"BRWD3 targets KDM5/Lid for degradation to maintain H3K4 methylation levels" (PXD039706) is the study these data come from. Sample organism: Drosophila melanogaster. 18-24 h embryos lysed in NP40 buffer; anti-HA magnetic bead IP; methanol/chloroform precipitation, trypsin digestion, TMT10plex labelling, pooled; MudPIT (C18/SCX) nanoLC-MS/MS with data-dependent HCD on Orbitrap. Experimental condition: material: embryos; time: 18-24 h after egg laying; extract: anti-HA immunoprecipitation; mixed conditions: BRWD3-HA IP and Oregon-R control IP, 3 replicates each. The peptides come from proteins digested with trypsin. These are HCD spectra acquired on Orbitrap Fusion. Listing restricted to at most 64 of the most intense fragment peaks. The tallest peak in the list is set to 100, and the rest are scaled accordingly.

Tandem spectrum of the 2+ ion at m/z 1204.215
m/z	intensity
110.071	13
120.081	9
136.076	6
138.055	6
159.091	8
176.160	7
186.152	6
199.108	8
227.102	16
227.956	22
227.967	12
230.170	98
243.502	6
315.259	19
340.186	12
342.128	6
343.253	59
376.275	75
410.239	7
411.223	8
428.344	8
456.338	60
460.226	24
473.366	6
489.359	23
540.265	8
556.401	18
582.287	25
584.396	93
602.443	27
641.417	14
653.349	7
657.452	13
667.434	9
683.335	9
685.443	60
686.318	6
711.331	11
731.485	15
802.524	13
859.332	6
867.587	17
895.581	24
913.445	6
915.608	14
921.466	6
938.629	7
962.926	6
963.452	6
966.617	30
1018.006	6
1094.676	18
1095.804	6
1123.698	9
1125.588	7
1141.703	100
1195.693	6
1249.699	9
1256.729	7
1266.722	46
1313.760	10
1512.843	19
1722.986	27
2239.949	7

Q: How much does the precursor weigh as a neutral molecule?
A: That works out to 2406.415 Da: (m/z − 1.00728) × 2.

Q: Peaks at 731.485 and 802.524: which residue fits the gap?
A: The step is 71.039; alanine (A) has residue mass 71.037 and matches it.

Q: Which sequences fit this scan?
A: (+229.16)-LLQTPLAQGDPELAELIK(+229.16)
Conf.: confident, 99%

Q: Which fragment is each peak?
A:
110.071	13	unknown
120.081	9	unknown
136.076	6	unknown
138.055	6	unknown
159.091	8	unknown
176.160	7	unknown
186.152	6	unknown
199.108	8	int TP
227.102	16	int PE
227.956	22	unknown
227.967	12	unknown
230.170	98	intact tag
243.502	6	unknown
315.259	19	a1
340.186	12	int PEL
342.128	6	int DPE
343.253	59	b1
376.275	75	y1
410.239	7	int PLAQ
411.223	8	int PELA
428.344	8	a2
456.338	60	b2
460.226	24	unknown
473.366	6	unknown
489.359	23	y2
540.265	8	int PELAE
556.401	18	a3
582.287	25	int PLAQGD
584.396	93	b3
602.443	27	y3
641.417	14	unknown
653.349	7	int PELAEL
657.452	13	a4
667.434	9	b4-H2O
683.335	9	unknown
685.443	60	b4
686.318	6	unknown
711.331	11	unknown
731.485	15	y4
802.524	13	y5
859.332	6	unknown
867.587	17	a6
895.581	24	b6
913.445	6	unknown
915.608	14	y6
921.466	6	unknown
938.629	7	a7
962.926	6	unknown
963.452	6	unknown
966.617	30	b7
1018.006	6	unknown
1094.676	18	b8
1095.804	6	unknown
1123.698	9	y8-H2O
1125.588	7	unknown
1141.703	100	y8
1195.693	6	parent-NH3++
1249.699	9	b10-NH3
1256.729	7	y9
1266.722	46	b10
1313.760	10	y10
1512.843	19	y12
1722.986	27	y14
2239.949	7	unknown

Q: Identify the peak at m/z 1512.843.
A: m/z 1512.843: y12, the last 12 residues (AQGDPELAELIK), charge 1+.

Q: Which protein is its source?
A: Serine hydroxymethyltransferase (Shmt, Q9W457), residues 76 to 93.

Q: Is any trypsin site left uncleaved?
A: Zero missed sites.

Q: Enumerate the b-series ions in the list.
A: b1, b2, b3, b4, b6, b7, b8 and b10.